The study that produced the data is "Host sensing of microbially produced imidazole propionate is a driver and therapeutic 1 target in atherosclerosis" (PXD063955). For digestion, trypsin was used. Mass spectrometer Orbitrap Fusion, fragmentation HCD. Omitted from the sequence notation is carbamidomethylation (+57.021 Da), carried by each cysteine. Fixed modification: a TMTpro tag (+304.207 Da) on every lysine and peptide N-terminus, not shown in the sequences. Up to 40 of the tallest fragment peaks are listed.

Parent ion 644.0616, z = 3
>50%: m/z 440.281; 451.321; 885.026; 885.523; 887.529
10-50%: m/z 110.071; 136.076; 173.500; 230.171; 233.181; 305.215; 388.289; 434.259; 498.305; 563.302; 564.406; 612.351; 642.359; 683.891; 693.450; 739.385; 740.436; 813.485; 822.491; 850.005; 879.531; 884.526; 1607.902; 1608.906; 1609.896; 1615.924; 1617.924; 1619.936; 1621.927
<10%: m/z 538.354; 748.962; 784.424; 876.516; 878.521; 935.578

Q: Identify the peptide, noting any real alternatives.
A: EKEIEELK
Probability correct: 95%
Other candidates: none

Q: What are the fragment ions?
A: intact tag 305.22; b1 434.26; y1 451.32; b3^2+ 498.31; y2 564.41; b6^2+ 683.89; y3 693.45; b7^2+ 740.44; y7^2+ 748.96; y4 822.49; y5 935.58

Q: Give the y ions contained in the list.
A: y1, y2, y3, y4, y5 and y7.

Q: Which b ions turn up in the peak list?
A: b1, b3, b6 and b7.